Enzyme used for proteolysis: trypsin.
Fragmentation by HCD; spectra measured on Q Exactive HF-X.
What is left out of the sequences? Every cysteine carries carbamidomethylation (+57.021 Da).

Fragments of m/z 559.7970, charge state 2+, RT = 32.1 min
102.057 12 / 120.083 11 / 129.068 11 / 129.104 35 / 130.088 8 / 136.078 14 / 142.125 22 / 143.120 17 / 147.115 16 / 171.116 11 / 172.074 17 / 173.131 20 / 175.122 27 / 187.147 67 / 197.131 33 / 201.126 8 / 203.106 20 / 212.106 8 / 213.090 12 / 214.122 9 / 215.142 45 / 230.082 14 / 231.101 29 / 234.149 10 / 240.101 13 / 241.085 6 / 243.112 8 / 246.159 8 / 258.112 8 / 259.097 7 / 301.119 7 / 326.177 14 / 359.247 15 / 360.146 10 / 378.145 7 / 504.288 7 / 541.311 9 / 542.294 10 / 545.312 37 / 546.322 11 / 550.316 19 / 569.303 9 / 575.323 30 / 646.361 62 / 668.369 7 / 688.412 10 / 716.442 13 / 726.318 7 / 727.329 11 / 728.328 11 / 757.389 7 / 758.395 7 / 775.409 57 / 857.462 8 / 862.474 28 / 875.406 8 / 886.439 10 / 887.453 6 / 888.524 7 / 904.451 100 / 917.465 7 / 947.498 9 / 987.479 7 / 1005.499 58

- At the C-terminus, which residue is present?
  Arginine, written R.

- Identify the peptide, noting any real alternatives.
  ITEETGELAR
Confidence: firm, 99%

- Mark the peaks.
  102.057: E immonium, 175.122: y1, 187.147: a2, 197.131: b2-H2O, 203.106: internal TE-CO, 213.090: internal TE-H2O, 215.142: b2, 231.101: internal TE, 241.085: internal EE-H2O, 246.159: y2, 259.097: internal EE, 326.177: b3-H2O, 359.247: y3, 360.146: internal TEE, 545.312: y5, 646.361: y6, 757.389: y7-H2O, 775.409: y7, 886.439: y8-H2O, 904.451: y8, 1005.499: y9
Probable second peptide in the scan: EQSSIAETVR, 2+, precursor 560.29. Ions: 258.112: b2, 504.288: y4, 575.323: y5, 688.412: y6, 862.474: y8